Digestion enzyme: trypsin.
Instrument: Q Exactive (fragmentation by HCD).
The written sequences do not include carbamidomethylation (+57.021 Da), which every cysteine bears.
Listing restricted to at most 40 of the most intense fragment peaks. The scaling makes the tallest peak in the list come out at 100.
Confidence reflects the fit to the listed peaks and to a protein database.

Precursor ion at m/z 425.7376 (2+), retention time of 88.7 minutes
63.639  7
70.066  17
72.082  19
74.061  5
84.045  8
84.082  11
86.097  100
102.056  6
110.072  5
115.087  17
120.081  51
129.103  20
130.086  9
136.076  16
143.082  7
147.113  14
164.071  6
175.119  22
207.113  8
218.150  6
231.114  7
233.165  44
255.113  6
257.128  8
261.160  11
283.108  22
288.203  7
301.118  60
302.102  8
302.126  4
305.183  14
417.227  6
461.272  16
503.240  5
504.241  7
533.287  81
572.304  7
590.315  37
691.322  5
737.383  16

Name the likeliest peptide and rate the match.
1) LFEGVSAK, probability 99%

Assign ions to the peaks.
y1 = 147.113, y2 = 218.150, y3 = 305.183, y5 = 461.272, y6 = 590.315, y7 = 737.383, b2 = 261.160, y1-H2O = 129.103, y1-NH3 = 130.086, y6-H2O = 572.304, a2 = 233.165, precursor-NH3^2+ = 417.227, imm V = 72.082, imm E-H2O = 84.045, imm K-NH3 = 84.082, imm L/I = 86.097, imm E = 102.056, imm F = 120.081

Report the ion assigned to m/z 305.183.
That peak, m/z 305.183, is y3: the last 3 residues (SAK), charge 1+.

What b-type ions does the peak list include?
b2.

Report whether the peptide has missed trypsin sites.
None were missed.

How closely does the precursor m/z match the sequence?
Expected m/z 425.7371; deviation +1.2 ppm.